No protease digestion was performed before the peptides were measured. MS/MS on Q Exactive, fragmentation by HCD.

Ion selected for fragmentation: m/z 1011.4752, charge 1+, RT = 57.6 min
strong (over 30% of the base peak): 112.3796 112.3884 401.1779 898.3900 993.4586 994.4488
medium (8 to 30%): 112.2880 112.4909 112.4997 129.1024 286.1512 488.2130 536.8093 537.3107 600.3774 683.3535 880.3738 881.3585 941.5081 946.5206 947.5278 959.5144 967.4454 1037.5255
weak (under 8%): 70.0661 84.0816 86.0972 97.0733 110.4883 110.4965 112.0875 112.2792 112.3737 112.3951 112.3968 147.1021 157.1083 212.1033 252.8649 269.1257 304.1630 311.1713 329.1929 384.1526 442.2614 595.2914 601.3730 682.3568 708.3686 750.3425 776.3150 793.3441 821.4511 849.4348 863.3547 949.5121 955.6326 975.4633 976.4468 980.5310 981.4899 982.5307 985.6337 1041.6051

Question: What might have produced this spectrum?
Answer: {"REDSGTFSL": 0.99}

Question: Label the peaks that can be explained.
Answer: 994.4488 p-NH3, 401.1779 b3, 993.4586 p-H2O, 286.1512 b2, 488.2130 b4, 880.3738 b8, 793.3441 b7, 86.0972 immonium L/I, 776.3150 b7-NH3, 863.3547 b8-NH3, 112.0875 immonium R-NH3

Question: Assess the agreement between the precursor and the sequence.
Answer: The theoretical m/z is 1011.4742, which gives an error of +1.0 ppm.

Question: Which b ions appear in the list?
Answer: b2, b3, b4, b7 and b8.

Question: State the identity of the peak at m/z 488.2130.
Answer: m/z 488.2130: b4, the first 4 residues (REDS), charge 1+.

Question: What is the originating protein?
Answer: Interferon-inducible double-stranded RNA-dependent protein kinase activator A (PRKRA, O75569), residues 15 to 23.